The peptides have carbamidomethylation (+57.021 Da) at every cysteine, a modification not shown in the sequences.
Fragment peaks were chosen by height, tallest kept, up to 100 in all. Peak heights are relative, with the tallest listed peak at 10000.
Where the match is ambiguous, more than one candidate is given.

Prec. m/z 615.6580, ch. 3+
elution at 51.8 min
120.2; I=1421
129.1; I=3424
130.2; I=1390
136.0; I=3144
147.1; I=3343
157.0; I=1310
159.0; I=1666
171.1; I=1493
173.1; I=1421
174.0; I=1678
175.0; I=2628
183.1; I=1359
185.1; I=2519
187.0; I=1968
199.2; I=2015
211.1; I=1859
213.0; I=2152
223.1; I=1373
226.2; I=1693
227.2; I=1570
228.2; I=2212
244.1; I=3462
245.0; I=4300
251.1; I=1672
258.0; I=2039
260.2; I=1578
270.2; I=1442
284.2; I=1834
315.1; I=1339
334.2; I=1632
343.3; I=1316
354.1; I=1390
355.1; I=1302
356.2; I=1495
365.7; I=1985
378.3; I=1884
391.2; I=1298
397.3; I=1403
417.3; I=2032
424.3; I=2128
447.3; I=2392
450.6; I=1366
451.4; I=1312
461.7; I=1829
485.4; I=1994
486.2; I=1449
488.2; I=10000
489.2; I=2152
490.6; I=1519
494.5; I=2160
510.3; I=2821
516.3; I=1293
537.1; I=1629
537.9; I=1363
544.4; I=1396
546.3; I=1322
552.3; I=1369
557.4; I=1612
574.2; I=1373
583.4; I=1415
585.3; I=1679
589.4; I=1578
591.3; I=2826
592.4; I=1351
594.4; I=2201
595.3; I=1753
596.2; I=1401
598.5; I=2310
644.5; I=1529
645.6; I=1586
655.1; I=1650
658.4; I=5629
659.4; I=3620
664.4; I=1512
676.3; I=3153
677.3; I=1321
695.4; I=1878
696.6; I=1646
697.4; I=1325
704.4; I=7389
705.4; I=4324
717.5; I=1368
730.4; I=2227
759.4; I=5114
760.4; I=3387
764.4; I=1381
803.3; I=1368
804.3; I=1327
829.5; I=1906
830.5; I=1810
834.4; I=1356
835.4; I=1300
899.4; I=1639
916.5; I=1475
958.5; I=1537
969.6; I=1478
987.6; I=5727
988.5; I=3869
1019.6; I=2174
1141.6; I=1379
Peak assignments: {"147.1": "y1 +K", "244.1": "y2 +P", "391.2": "y3 +M[Oxidation]", "488.2": "y4 +P", "658.4": "y6 +GL", "759.4": "y7 +T", "1141.6": "y11", "129.1": "b2 +AG", "258.0": "b3 +E", "591.3": "b6 +PVH", "704.4": "b7 +I", "987.6": "b10 +PAD", "494.5": "b10++", "594.4": "b12++ +VT", "226.2": "y2-H2O", "676.3": "a7", "489.2": "y4 13C", "592.4": "b6 13C", "705.4": "b7 13C", "988.5": "b10 13C"}
Likeliest peptide: AGEPVHIPADVTGLPM[Oxidation]PK
Confidence: confident, 99%
Other possibilities: none
Modifications: oxidation on M16 | Molecular formula: C82H133N21O25S | Theoretical neutral mass: 1843.9502 Da | Precursor mass error: +1.1 ppm | Explained intensity: 34% | Bond coverage: 11 of 17 | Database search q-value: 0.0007 | Protein match: Titin (TTN, Q8WZ42) | Residues: 16339-16356 | Organism: Homo sapiens | Observed mass: 1843.952 Da | Order not fixed by the main ion series: A1-G2, P4-H6, P8-D10, G13-L14

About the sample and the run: organism=Homo sapiens. Sample details: material: endomyocardial biopsy, amyloid-rich microdissected area; clinical group: cardiac amyloidosis; extract: S-Trap tryptic digest. Cleavage enzyme: trypsin. Acquisition details: instrument Orbitrap Fusion, fragmentation HCD. Fragment tolerance: 0.5 m/z.